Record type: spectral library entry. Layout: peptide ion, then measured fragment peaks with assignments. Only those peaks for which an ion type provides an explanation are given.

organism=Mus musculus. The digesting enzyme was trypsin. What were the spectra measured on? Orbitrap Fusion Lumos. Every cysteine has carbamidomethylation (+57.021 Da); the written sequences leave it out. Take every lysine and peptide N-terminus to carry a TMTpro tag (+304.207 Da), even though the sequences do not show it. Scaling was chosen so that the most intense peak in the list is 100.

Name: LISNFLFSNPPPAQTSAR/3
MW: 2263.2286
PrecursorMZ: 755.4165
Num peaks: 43
120.080 64 immonium F
141.102 2 int PA-CO
158.092 2 y1-NH3
167.117 2 int PP-CO
169.097 2 int PA
175.118 8 y1
195.112 2 int PP
202.082 2 int SN
212.103 2 int NP
266.149 2 int PPA
297.155 3 int PAQ
305.214 12 tag ion
333.188 2 y3
390.303 6 a1
394.208 3 int PPAQ
418.298 36 b1
434.236 3 y4
491.260 2 int PPPAQ
531.382 22 b2
562.294 3 y5
600.403 8 b3-H2O
618.414 12 b3
633.331 6 y6
704.461 6 a4
713.357 3 y7-NH3
714.446 12 b4-H2O
730.383 38 y7
732.457 75 b4
809.427 2 y8-H2O
810.411 9 y8-NH3
827.436 64 y8
851.530 16 a5
879.525 66 b5
906.477 3 y9-H2O
907.463 11 y9-NH3
924.489 100 y9
964.614 3 a6
992.609 19 b6
1021.496 2 y10-NH3
1038.531 6 y10
1125.564 13 y11
1139.677 2 b7
1272.630 9 y12
Certainty: 0.99

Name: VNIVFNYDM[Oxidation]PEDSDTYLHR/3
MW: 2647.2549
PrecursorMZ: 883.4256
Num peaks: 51
110.071 27 immonium H
120.080 29 immonium F
136.075 20 immonium Y
158.092 6 y1-NH3
175.118 32 y1
199.107 8 int PE-CO
227.102 5 int PE
234.123 2 int FN-CO
250.118 6 int NY-CO
262.118 12 int FN
278.113 5 int NY
295.151 8 y2-NH3
305.214 15 tag ion
312.177 10 y2
342.129 9 int PED
376.287 8 a1
393.140 4 int NYD
404.282 26 b1
408.233 4 y3-NH3
425.261 7 y3
426.132 3 int YDM[Oxidation]
429.161 4 int PEDS
490.329 5 a2
518.325 83 b2
523.181 2 int YDM[Oxidation]P
540.208 4 int FNYD
544.187 4 int PEDSD
588.324 8 y4
603.414 29 a3
616.780 5 y10++
631.409 100 b3
681.295 2 y11-H2O++
689.372 41 y5
702.482 6 a4
730.477 76 b4
804.398 5 y6
849.550 2 a5
874.406 3 y7-NH3
877.545 21 b5
891.430 38 y7
988.445 3 y8-H2O
991.587 15 b6
1006.456 26 y8
1117.489 8 y9-H2O
1135.499 18 y9
1214.543 4 y10-H2O
1215.531 5 y10-NH3
1232.552 61 y10
1269.678 8 b8
1315.589 15 y11-CH4SO
1430.612 11 y12-CH4SO
Certainty: 0.99

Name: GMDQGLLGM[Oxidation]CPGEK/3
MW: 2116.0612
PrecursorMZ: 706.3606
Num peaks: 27
155.081 5 int PG
171.112 2 int GL
205.064 7 int GM[Oxidation]
284.125 2 int PGE
305.214 14 tag ion
318.148 2 int LGM[Oxidation]
362.235 7 b1
365.094 3 int GM[Oxidation]C
367.721 5 y4++
438.732 2 y5-H2O++
451.319 42 y1
493.276 7 b2
562.350 2 y2-H2O
580.362 9 y2
608.301 25 b3
619.371 2 y3-H2O
637.383 26 y3
734.436 63 y4
736.360 13 b4
793.381 100 b5
876.460 1 y5-H2O
878.469 20 a6
894.464 7 y5
906.465 51 b6
991.554 3 a7
1001.530 1 b7-H2O
1019.547 12 b7
Certainty: 0.99

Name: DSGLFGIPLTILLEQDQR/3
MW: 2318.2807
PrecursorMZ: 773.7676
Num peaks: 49
120.080 31 immonium F
158.092 2 y1-NH3
175.119 8 y1
183.149 17 int IP-CO
187.144 3 int LT-CO
197.128 2 int LT-H2O
199.180 3 int IL-CO
205.096 1 int FG
211.144 14 int IP
215.139 6 int LT
227.175 3 int IL
240.098 2 int EQ-H2O
243.133 2 int LE
244.093 2 int QD
258.108 3 int EQ
268.165 3 int GIP
286.151 5 y2-NH3
294.181 26 int PLT-H2O
303.177 41 y2
305.214 4 tag ion
312.191 15 int PLT
328.223 2 int LTI
353.181 2 int LEQ-H2O
371.192 3 int LEQ
418.204 3 y3
420.241 9 b1
425.275 5 int IPLT
507.272 6 b2
529.235 2 y4-NH3
538.359 3 int PLTIL
546.262 11 y4
564.294 23 b3
649.384 19 a4
659.366 2 b4-H2O
675.304 19 y5
677.378 49 b4
771.361 2 y6-NH3
788.388 27 y6
824.446 21 b5
853.472 7 a6
881.467 100 b6
901.472 33 y7
966.556 14 a7
994.550 46 b7
1014.556 15 y8
1115.603 27 y9
1228.682 7 y10
1307.733 3 y11-H2O
1325.739 66 y11
Certainty: 0.99

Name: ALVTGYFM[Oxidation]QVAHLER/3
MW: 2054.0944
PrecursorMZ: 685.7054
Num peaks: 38
110.071 23 immonium H
120.080 72 immonium F
136.075 100 immonium Y
158.092 5 y1-NH3
159.076 5 int TG
175.118 29 y1
183.112 6 int VT-H2O
201.123 5 int VT
209.103 7 int AH
215.139 5 int LE-CO
243.133 7 int LE
251.149 6 int HL
277.655 8 y4++
304.161 9 y2
305.214 42 tag ion
348.256 6 a1
376.251 33 b1
417.245 10 y3
418.224 6 y7-NH3++
461.339 6 a2
489.334 46 b2
554.303 23 y4
560.408 6 a3
588.403 28 b3
625.340 43 y5
689.450 15 b4
724.409 26 y6
728.462 7 b5-H2O
746.472 66 b5
835.441 12 y7-NH3
852.468 24 y7
881.539 13 a6
909.534 34 b6
935.504 32 y8-CH4SO
1056.602 8 b7
1082.572 20 y9-CH4SO
1302.652 9 y11-CH4SO
1403.704 10 y12-CH4SO
Certainty: 0.99